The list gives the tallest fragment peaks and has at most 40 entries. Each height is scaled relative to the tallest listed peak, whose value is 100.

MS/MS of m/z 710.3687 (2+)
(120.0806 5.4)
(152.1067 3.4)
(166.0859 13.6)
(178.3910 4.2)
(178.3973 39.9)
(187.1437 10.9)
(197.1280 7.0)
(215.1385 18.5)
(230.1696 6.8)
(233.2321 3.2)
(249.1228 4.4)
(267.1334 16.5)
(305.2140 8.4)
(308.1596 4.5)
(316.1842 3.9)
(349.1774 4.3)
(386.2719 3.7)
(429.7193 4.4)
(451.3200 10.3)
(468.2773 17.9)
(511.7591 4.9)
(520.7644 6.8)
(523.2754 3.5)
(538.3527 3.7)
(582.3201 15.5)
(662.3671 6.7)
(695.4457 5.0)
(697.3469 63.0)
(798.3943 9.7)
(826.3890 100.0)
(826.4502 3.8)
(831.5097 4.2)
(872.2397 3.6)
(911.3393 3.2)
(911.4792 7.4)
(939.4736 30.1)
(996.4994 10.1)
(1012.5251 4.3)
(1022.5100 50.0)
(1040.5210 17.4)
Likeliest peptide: [TMTpro]-YNDELTLTF (99%)
PTMs: a TMTpro tag on the N-terminus
Elemental formula: C59[13C]7H99N11[15N]2O21
Calculated mass: 1418.7254 Da
Precursor mass error: -1.8 ppm
Matched intensity: 74%
Bond coverage: 8 of 8
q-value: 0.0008
Precursor neutral mass: 1418.723 Da
Assignments:
| m/z | ion |
|---|---|
| 120.0806 | imm(F) |
| 166.0859 | y1 |
| 187.1437 | int(LT-CO) |
| 197.1280 | int(LT-H2O) |
| 215.1385 | int(LT) |
| 249.1228 | y2-H2O |
| 267.1334 | y2 |
| 305.2140 | whole tag |
| 316.1842 | int(TLT) |
| 468.2773 | b1 |
| 582.3201 | b2 |
| 697.3469 | b3 |
| 798.3943 | a4 |
| 826.3890 | b4 |
| 911.4792 | a5 |
| 939.4736 | b5 |
| 1012.5251 | a6 |
| 1022.5100 | b6-H2O |
| 1040.5210 | b6 |

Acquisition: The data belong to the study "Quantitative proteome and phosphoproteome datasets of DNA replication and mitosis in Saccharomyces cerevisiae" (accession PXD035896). The material is from Saccharomyces cerevisiae. Conditions of this sample: strain: W303; material: cells; genotype: wild type; medium: YEPD (yeast extract, peptone, glucose); method: TMT isobaric labelling. Proteins were proteolysed with trypsin. These are HCD spectra.